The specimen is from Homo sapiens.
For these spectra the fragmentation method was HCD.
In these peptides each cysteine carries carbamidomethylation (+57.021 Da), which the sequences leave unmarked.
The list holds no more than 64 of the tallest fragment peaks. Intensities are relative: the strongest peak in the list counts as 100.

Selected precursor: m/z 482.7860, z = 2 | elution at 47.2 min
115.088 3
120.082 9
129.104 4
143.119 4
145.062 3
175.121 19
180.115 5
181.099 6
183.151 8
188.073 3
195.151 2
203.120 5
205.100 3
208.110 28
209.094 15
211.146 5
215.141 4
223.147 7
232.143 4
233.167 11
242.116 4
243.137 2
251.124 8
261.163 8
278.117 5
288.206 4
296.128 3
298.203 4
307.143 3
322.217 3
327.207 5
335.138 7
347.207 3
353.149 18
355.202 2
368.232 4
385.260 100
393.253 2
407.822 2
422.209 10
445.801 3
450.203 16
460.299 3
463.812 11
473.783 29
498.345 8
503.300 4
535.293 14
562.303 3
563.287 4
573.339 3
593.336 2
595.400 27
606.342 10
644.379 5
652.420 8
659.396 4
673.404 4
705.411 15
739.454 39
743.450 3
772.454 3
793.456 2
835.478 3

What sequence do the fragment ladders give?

The uncharged mass of the precursor at m/z 482.7860 (2+) is 963.557 Da.

Starting from water plus a proton (19.018), the y series reads from the C-terminus:
y1 175.121: +156.103 = R
y2 288.206: +113.085 = L/I
y3 385.260: +97.054 = P
y4 498.345: +113.085 = L/I
y5 595.400: +97.055 = P
y6 652.420: +57.020 = G
y7 739.454: +87.034 = S
Step from the final y ion to the whole peptide (MH+): 225.11 = a gap that fits P + Q (order open)

From these steps alone: <gap 225.11>SGPLPLR. L stands for leucine or isoleucine, which have the same mass.

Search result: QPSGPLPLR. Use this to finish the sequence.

225.11: QP, 225.111 by calculation
Total: 963.550 Da calculated, 963.557 Da from the precursor.

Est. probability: 99%
Labelled peaks: {"385.260": "y3", "739.454": "y7", "473.783": "parent-H2O^2", "208.110": "b2-H2O", "595.400": "y5", "175.121": "y1", "353.149": "b4-NH3", "450.203": "b5-NH3", "209.094": "b2-NH3", "652.420": "y6", "498.345": "y4", "183.151": "internal PL-CO", "211.146": "internal PL", "563.287": "b6-NH3", "288.206": "y2", "298.203": "y5^2", "242.116": "internal PSG", "368.232": "y3-NH3", "296.128": "b3-NH3", "145.062": "internal SG", "562.303": "b6-H2O", "355.202": "internal SGPL"}